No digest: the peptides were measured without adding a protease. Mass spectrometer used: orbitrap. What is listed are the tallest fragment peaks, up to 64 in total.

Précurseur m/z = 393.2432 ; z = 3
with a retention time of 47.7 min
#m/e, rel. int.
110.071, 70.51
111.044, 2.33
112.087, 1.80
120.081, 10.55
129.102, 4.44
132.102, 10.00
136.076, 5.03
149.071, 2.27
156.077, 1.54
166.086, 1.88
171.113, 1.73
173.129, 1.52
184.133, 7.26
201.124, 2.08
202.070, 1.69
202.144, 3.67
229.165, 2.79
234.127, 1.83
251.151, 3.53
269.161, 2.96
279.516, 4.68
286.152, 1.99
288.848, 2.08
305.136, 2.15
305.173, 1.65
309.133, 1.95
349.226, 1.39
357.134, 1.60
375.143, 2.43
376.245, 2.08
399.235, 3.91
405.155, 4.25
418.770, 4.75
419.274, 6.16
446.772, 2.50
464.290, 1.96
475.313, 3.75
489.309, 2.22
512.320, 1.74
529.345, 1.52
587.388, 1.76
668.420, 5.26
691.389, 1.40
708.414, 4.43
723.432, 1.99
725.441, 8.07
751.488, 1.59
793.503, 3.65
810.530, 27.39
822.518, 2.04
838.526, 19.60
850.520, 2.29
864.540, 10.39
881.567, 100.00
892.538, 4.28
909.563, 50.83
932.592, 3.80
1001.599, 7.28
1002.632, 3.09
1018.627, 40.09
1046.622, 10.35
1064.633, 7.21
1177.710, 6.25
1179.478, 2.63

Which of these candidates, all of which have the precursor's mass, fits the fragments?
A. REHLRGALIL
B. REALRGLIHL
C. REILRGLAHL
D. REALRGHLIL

Answer C: REILRGLAHL. Ion types: b and y; matched: 3 for A, 5 for B, 10 for C and 3 for D.

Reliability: 0.99
Peak labels: 110.071 -> imm(H), 112.087 -> imm(R-NH3), 132.102 -> y1, 251.151 -> y2-H2O, 269.161 -> y2, 286.152 -> b2, 399.235 -> b3, 446.772 -> b8-NH3^2+, 512.320 -> b4, 668.420 -> b5, 708.414 -> b6-NH3, 725.441 -> b6, 810.530 -> a7, 838.526 -> b7, 881.567 -> a8, 892.538 -> b8-NH3, 909.563 -> b8, 1018.627 -> a9, 1046.622 -> b9, 1177.710 -> precursor